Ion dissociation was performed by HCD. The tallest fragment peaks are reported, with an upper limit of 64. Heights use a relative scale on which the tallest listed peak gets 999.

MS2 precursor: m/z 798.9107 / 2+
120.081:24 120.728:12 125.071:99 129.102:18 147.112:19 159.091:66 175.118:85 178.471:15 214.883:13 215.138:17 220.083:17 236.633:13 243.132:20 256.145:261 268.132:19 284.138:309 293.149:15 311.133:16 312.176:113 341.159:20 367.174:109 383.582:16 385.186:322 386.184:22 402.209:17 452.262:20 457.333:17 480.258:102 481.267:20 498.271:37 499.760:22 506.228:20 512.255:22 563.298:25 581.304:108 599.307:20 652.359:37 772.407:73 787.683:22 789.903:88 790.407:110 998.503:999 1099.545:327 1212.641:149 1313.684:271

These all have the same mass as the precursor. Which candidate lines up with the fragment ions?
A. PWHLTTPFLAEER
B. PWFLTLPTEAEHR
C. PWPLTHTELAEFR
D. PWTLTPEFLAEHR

D fits best.

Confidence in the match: very high
Fragment ions: 175.118 (y1), 312.176 (y2), 512.255 (y4), 772.407 (y6), 998.503 (y8), 499.760 (y8^2+), 1099.545 (y9), 1212.641 (y10), 1313.684 (y11), 284.138 (b2), 385.186 (b3), 498.271 (b4), 367.174 (b3-H2O), 480.258 (b4-H2O), 581.304 (b5-H2O), 256.145 (a2), 789.903 (prec-H2O^2+), 215.138 (int(TL)), 120.081 (immonium F), 159.091 (immonium W), 790.407 (prec-H2O^2+ isotope)